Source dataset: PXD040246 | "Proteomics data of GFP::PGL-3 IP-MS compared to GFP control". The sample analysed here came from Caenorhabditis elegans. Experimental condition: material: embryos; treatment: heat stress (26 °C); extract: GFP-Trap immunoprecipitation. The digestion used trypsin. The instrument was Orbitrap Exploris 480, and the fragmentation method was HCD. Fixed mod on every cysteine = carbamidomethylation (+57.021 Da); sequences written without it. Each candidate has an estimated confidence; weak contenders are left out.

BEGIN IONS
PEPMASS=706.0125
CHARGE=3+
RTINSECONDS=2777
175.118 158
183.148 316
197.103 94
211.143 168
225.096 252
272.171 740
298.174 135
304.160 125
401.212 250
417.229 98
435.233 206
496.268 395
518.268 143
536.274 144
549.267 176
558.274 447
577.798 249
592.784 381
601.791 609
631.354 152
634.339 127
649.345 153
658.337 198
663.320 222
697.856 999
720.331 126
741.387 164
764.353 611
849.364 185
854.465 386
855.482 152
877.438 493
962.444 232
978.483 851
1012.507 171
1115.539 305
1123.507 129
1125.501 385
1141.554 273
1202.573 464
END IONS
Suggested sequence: REIENVLHYLETEGEER
Reliability: 0.90
Formula: C90H142N26O33; Calculated mass: 2115.0233 Da; Error: -3.6 ppm; Taxon: Caenorhabditis elegans; Observed mass: 2115.016 Da; Stretches of unproven order: R1-V6, E11-E15
Ion assignments:
175.12: y1
304.16: y2
496.27: b8++
577.80: b9++
634.34: b10++
741.39: b6
854.47: b7
962.44: y8
1125.50: y9